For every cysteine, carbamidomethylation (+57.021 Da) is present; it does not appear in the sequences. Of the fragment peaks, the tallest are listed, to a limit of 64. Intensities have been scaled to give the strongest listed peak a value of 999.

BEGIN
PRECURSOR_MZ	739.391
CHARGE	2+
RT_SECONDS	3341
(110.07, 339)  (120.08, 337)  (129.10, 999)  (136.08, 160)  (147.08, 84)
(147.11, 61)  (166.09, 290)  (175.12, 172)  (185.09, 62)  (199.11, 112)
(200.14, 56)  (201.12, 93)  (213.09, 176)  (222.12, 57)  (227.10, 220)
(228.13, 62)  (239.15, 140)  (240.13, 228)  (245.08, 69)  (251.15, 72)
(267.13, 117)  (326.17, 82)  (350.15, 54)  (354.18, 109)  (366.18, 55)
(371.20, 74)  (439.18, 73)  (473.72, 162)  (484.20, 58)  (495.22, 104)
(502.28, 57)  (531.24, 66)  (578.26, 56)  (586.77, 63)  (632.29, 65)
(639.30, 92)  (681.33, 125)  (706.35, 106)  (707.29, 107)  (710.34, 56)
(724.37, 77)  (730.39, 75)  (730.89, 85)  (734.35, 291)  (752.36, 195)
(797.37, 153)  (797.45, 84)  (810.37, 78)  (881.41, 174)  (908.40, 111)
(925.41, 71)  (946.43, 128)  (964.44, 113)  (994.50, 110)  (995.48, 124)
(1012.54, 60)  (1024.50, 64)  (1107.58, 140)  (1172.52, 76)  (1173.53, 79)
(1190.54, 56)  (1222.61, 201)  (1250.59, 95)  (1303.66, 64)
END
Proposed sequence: VRDLLAEQSYAGR (firm)
Modifications: none; Molecular formula: C63H104N20O21; Intensity explained: 23%; Bonds covered: 8 of 12
Ion assignments: y11 (1222.61) | y8 (881.41) | y1 (175.12) | immonium Y (136.08) | y10 (1107.58) | b2-NH3 (239.15) | y6 (681.33) | y9 (994.50) | b3-NH3 (354.18) | precursor-H2O++ 13C (730.89) | b7 (797.45) | y7 (810.37) | precursor-H2O++ (730.39) | b3 (371.20) | b12 (1303.66) | b9 (1012.54)

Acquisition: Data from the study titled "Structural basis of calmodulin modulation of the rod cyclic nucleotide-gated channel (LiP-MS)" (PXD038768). Species of origin: Bos taurus. Experimental condition: material: rod outer segment membranes. The peptides result from digestion with trypsin. The instrument was Orbitrap Exploris 480, and the fragmentation method was HCD.